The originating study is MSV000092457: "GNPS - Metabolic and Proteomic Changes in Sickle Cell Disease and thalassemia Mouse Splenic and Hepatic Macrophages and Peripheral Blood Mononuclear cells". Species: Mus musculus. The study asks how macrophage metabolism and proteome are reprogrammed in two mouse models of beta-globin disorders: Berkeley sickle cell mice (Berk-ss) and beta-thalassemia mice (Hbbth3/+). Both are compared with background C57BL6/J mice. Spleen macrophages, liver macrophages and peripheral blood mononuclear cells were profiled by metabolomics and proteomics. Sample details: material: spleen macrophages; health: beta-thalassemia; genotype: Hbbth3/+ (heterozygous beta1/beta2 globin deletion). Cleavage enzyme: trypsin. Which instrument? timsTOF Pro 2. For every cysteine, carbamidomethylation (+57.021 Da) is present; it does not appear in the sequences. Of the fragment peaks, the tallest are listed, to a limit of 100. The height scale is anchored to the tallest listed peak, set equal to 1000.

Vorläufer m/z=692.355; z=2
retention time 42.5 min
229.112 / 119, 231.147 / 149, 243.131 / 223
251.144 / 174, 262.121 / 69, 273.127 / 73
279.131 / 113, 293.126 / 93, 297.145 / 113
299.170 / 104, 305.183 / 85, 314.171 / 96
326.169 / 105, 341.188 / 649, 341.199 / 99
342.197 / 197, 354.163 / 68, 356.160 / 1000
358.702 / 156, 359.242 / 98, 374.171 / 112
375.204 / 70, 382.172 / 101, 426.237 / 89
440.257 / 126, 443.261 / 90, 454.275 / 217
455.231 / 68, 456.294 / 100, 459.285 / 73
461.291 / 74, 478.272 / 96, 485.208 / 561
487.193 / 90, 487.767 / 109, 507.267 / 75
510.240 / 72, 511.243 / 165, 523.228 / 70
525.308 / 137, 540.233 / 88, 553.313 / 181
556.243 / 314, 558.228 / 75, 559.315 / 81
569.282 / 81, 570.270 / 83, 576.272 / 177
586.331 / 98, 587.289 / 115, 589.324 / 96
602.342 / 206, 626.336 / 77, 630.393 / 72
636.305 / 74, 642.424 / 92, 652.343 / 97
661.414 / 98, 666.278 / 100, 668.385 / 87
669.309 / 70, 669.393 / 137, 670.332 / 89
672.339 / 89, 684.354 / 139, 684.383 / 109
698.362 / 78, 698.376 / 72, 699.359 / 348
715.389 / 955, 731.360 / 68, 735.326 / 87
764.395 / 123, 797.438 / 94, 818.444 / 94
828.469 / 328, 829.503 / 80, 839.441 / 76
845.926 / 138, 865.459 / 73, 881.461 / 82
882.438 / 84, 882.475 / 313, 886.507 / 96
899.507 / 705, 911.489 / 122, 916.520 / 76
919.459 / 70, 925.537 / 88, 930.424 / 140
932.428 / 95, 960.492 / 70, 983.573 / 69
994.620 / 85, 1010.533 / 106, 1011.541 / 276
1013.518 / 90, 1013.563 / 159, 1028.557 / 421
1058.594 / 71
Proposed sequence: [-17.0265]-QMLEALNFLHGK
Est. probability: 99%
Modified residues: cyclisation to pyroglutamate on the N-terminus; Matched intensity: 44%; Backbone bonds with an ion: 6 of 11; From protein: Serine/threonine-protein kinase 10 (Stk10, O55098); Position in protein: 140-151; Neutral mass: 1382.695 Da; Order taken from the database: Q1-L3, N7-F8, H10-K12
Interpreted peaks:
341.188	y3
454.275	y4
715.389	y6
828.469	y7
899.507	y8
1028.557	y9
356.160	b3
485.208	b4
556.243	b5
930.424	b8
698.362	y6-17
882.475	y8-17
1010.533	y9-18
1011.541	y9-17
243.131	int. LE
299.170	int. ALN
314.171	int. LEA
374.171	int. MLE
375.204	int. LNF